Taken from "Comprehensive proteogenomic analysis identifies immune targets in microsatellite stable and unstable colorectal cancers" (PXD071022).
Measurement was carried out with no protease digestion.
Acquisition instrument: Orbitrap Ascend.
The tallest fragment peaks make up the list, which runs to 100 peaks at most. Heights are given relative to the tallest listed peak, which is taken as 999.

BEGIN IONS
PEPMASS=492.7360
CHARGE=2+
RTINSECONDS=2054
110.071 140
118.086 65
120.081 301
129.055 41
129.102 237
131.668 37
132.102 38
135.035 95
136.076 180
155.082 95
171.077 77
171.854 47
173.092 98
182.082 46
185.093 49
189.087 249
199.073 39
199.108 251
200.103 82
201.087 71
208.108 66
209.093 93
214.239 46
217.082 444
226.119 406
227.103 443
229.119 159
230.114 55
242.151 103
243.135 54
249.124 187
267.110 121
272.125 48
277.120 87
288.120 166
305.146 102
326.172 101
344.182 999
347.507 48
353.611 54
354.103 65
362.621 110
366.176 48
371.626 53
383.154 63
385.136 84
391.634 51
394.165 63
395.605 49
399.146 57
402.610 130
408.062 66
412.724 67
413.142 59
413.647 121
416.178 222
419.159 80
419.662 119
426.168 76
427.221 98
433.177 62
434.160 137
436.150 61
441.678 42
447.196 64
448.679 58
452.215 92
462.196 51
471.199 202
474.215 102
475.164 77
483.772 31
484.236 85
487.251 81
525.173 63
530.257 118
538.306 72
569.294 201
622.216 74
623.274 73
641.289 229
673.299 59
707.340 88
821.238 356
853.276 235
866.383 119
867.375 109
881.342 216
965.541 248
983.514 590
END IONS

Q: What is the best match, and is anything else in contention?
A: SEAQPQPEV
Confidence in the match: 99%
Competing matches: none

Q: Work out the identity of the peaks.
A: y1+ = 118.09 | a2+ = 189.09 | b2-H2O+ = 199.07 | b2+ = 217.08 | y2-H2O+ = 229.12 | b3+ = 288.12 | y3-H2O+ = 326.17 | y3+ = 344.18 | b4+ = 416.18 | int. PQPE = 452.22 | y5+ = 569.29 | b6-H2O+ = 623.27 | b6+ = 641.29

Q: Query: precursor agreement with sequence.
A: The theoretical value, m/z 492.7353, yields a relative error of +1.5 ppm.

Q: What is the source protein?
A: ATPase family gene 2 protein homolog B (AFG2B, Q9BVQ7), residues 192 to 200.

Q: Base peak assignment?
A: m/z 344.182 is y3+: the last 3 residues (PEV), charge 1+.